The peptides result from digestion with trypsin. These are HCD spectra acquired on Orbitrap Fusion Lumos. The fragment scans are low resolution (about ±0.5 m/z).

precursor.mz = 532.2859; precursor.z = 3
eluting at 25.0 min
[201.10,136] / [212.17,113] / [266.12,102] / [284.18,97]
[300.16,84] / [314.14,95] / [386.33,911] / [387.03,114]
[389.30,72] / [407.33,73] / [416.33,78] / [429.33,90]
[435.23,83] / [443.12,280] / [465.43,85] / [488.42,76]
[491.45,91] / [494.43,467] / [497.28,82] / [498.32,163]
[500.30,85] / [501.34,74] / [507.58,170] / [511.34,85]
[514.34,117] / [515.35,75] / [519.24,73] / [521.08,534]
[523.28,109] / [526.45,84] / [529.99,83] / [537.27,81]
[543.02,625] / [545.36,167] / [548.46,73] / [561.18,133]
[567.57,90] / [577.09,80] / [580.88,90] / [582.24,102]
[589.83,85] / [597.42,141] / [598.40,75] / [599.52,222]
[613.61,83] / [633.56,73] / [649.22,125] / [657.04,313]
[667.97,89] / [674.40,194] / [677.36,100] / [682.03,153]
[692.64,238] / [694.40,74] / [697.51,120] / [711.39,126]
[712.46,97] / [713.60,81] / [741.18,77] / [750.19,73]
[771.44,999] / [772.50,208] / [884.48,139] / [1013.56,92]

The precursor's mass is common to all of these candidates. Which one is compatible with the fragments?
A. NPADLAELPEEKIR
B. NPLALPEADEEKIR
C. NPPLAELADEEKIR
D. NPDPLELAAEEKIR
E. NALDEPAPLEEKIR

Option A.

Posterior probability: 99%
Peak annotations:
416.33: y3
545.36: y4
674.40: y5
771.44: y6
386.33: y6 2+
884.48: y7
443.12: y7 2+
1013.56: y8
507.58: y8 2+
543.02: y9 2+
599.52: y10 2+
657.04: y11 2+
692.64: y12 2+
741.18: y13 2+
494.43: y13 3+
212.17: b2
511.34: b5
582.24: b6
711.39: b7
266.12: b3-NH3
694.40: b7-NH3
772.50: y6 13C